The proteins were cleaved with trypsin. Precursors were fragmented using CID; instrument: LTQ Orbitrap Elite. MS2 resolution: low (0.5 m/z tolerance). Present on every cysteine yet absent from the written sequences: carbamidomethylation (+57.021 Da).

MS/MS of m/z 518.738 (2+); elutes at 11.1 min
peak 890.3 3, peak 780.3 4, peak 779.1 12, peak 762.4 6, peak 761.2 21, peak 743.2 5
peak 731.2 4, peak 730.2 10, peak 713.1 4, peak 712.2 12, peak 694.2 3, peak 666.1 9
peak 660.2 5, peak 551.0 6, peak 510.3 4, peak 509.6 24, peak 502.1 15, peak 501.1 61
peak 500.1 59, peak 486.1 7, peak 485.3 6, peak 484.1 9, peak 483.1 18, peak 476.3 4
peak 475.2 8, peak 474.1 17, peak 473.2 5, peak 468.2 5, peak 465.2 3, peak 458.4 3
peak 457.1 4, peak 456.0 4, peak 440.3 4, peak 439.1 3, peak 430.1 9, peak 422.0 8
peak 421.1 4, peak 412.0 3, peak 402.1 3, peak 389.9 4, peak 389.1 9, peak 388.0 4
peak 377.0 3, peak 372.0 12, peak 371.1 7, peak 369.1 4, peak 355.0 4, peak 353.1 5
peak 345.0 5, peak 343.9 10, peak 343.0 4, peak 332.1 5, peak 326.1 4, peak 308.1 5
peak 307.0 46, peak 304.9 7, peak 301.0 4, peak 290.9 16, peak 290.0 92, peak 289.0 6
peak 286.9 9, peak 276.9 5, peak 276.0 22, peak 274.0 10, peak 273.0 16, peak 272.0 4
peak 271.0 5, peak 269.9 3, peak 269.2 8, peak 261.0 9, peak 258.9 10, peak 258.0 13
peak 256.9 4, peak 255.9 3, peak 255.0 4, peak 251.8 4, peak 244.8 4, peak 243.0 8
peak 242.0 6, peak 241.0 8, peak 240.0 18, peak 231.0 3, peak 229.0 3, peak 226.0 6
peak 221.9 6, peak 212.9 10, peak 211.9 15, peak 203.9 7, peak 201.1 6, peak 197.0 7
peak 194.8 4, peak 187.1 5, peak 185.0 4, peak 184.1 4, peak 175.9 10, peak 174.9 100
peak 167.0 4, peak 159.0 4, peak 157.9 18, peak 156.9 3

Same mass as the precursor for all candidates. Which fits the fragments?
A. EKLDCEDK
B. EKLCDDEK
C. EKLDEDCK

Chosen: C (EKLDEDCK). The matched b and y ions number 10 for A, 8 for B and 12 for C.

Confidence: 99%
Peak assignments: b2-H2O = 240.0; b2 = 258.0; y4++ = 276.0; y2-H2O = 289.0; y2-NH3 = 290.0; y2 = 307.0; a3 = 343.0; b3-H2O = 353.1; b3 = 371.1; y3 = 422.0; b4 = 486.1; p-H2O++ = 509.6; y4 = 551.0; y5 = 666.1; b6-H2O = 712.2; b6 = 730.2; b6 13C = 731.2; y6-H2O = 761.2; y6-H2O 13C = 762.4; y6 = 779.1